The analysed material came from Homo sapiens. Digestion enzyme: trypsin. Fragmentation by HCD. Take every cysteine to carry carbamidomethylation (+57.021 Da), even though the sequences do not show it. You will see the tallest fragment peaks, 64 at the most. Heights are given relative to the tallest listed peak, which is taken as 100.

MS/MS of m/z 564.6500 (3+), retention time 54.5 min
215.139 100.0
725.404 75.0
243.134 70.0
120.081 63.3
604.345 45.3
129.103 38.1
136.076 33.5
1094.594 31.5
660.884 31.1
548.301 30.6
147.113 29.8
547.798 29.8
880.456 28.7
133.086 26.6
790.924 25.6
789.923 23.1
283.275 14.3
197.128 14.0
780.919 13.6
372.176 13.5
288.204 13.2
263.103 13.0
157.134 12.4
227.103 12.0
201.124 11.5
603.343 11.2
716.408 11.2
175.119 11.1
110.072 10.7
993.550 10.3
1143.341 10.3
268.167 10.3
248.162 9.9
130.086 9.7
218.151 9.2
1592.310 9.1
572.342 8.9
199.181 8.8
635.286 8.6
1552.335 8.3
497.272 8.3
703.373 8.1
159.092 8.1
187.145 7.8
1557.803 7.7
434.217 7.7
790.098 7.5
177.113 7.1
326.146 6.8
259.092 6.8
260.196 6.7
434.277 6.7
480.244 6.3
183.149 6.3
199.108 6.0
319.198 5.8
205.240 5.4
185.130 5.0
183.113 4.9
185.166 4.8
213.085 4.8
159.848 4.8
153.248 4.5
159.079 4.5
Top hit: LEELITIFREEATK (probable)
Error: +8.3 ppm
Backbone bonds with an ion: 10 of 13
From protein: Mitochondrial tRNA methylthiotransferase CDK5RAP1 (CDK5RAP1, Q96SZ6)
Position in protein: 499-512
Neutral mass: 1690.928 Da
Stretches of unproven order: F8-E11
Annotated peaks: 120.081 -> imm. F, 129.103 -> y(1)-H2O+, 130.086 -> y(1)-NH3+, 147.113 -> y(1)+, 215.139 -> a(2)+, 243.134 -> b(2)+, 248.162 -> y(2)+, 259.092 -> int(EE), 319.198 -> y(3)+, 372.176 -> b(3)+, 497.272 -> y(8)++, 547.798 -> y(9)++, 548.301 -> y(9)++ isotope, 604.345 -> y(10)++, 660.884 -> y(11)++, 716.408 -> y(12)-H2O++, 725.404 -> y(12)++, 780.919 -> y(13)-H2O++, 789.923 -> y(13)++, 880.456 -> y(7)+, 993.550 -> y(8)+, 1094.594 -> y(9)+